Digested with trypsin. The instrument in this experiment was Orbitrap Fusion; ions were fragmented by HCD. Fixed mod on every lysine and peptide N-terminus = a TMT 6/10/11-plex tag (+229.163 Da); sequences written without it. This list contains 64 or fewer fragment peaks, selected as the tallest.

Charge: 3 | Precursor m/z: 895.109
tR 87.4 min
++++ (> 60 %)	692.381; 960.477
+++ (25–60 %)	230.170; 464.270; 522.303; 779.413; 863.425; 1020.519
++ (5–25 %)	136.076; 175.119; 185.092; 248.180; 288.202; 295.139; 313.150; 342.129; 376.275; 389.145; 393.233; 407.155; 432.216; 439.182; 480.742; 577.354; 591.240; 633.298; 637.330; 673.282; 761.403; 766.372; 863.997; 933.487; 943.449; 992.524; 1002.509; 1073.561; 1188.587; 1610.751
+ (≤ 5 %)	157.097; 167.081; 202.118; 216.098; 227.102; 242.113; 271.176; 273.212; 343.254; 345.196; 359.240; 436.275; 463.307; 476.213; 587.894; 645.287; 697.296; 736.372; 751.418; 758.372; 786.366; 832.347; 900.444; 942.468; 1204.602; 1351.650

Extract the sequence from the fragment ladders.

The precursor has m/z 895.109 and charge 3+, which gives a neutral mass of 2682.305 Da.

y-ion ladder, read starting at the C-terminus, from H2O plus a proton (19.018):
y1 175.119: +156.101 = R
y2 288.202: +113.083 = L/I
y3 359.240: +71.038 = A
y4 522.303: +163.063 = Y
y5 637.330: +115.027 = D
y6 766.372: +129.042 = E
y7 863.425: +97.053 = P
y8 960.477: +97.052 = P
y9 1073.561: +113.084 = L/I
y10 1188.587: +115.026 = D
y11 1351.650: +163.063 = Y
Whole peptide (MH+) minus the last y ion: 1331.66 = a stretch that the mass alone does not identify

In the b series, reading runs from the N-terminus and begins at a proton (1.007):
b1 393.233: +392.226 = Y with the terminal +229.16
b2 464.270: +71.037 = A
b3 577.354: +113.084 = L/I
b4 692.381: +115.027 = D
b5 779.413: +87.032 = S
b7 933.487: +154.074 = a mass that would fit G + P
b8 1020.519: +87.032 = S
b10 1204.602: +184.083 = a mass that would fit P + S
b 1610.751: +406.149 = a stretch that the mass alone does not identify

The complement of y 1351.650 lies 128.07 from b 1204.602: Q

These singly charged ions give only part of the sequence: YALDS[154.074 Da]S[184.083 Da]QYDLPPEDYALR. L stands for leucine or isoleucine, which have the same mass.

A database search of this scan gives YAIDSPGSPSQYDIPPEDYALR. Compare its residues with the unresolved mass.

PG weighs 154.074, for the gap of 154.074.
PS weighs 184.085, for the gap of 184.083.
Peptide mass: 2682.302 Da (calculated).

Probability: 99%
Annotation: 136.076 -> imm(Y), 157.097 -> internal-SP-CO, 167.081 -> internal-SP-H2O, 175.119 -> y1, 185.092 -> internal-SP, 216.098 -> internal-SQ, 227.102 -> internal-PE, 230.170 -> whole tag, 242.113 -> internal-SPG, 271.176 -> y2-NH3, 288.202 -> y2, 295.139 -> internal-PSQ-H2O, 313.150 -> internal-PSQ, 342.129 -> internal-PED, 359.240 -> y3, 393.233 -> b1, 407.155 -> internal-QYD, 432.216 -> y7++, 436.275 -> a2, 439.182 -> internal-PPED, 464.270 -> b2, 476.213 -> internal-PSQY, 480.742 -> y8++, 522.303 -> y4, 577.354 -> b3, 591.240 -> internal-PSQYD, 637.330 -> y5, 673.282 -> internal-PPEDYA, 692.381 -> b4, 751.418 -> a5, 761.403 -> b5-H2O, 766.372 -> y6, 779.413 -> b5, 863.425 -> y7, 933.487 -> b7, 942.468 -> y8-H2O, 943.449 -> y8-NH3, 960.477 -> y8, 992.524 -> a8, 1002.509 -> b8-H2O, 1020.519 -> b8, 1073.561 -> y9, 1188.587 -> y10, 1204.602 -> b10, 1351.650 -> y11, 1610.751 -> b13